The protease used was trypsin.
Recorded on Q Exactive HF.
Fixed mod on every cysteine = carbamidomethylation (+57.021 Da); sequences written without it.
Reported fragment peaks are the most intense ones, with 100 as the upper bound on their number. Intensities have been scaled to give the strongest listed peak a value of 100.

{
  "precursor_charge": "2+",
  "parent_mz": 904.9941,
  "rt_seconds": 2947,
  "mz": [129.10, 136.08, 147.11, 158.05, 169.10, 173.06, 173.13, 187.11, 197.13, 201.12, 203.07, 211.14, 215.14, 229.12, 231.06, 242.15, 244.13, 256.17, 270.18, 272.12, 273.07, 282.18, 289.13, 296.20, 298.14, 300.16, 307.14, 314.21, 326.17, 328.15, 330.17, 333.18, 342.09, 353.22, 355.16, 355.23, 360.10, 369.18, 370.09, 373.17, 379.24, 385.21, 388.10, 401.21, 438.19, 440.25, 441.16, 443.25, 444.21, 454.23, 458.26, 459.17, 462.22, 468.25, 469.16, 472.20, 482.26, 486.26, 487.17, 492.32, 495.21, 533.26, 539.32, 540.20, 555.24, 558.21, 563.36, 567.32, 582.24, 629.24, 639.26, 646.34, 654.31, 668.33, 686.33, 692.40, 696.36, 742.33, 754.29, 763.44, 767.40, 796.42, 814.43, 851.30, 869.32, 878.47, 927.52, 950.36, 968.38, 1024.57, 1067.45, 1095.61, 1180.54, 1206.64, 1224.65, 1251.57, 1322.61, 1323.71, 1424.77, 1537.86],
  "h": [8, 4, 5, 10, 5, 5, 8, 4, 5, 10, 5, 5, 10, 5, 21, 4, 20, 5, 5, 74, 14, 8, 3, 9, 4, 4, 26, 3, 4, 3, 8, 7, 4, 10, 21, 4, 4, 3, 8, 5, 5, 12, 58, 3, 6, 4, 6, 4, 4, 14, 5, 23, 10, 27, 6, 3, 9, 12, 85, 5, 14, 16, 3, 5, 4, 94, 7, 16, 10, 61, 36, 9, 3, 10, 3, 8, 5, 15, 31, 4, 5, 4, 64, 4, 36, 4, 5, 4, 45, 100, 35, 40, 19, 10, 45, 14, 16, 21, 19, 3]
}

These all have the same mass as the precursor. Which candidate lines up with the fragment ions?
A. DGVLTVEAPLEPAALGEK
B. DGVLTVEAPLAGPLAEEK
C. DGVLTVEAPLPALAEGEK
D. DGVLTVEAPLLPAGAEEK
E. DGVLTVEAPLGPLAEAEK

C, DGVLTVEAPLPALAEGEK.

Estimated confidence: 99%
Peak labels: y10 = 1024.57 | b3 = 272.12 | y8 = 814.43 | y12 = 1224.65 | y11 = 1095.61 | b5-H2O = 468.25 | y13 = 1323.71 | a3 = 244.13 | y14 = 1424.77 | y5 = 533.26 | b6-H2O = 567.32 | b5 = 486.26 | b4 = 385.21 | internal-PALA = 353.22 | y4 = 462.22 | y12-H2O = 1206.64 | y6 = 646.34 | internal-PALAE = 482.26 | internal-VLT-H2O = 296.20 | internal-TVE = 330.17 | internal-APL = 282.18 | y1-H2O = 129.10 | y3 = 333.18 | internal-PLPALA = 563.36 | b7-H2O = 696.36 | internal-APLP = 379.24 | b8-H2O = 767.40 | internal-GVL = 270.18 | b2 = 173.06 | y1 = 147.11 | internal-PLPAL = 492.32 | internal-ALA = 256.17 | a5 = 458.26 | y9 = 927.52 | internal-VEA = 300.16 | internal-EAP = 298.14 | y4-H2O = 444.21 | y8-H2O = 796.42 | internal-LTVE = 443.25 | y15 = 1537.86 | internal-VLT = 314.21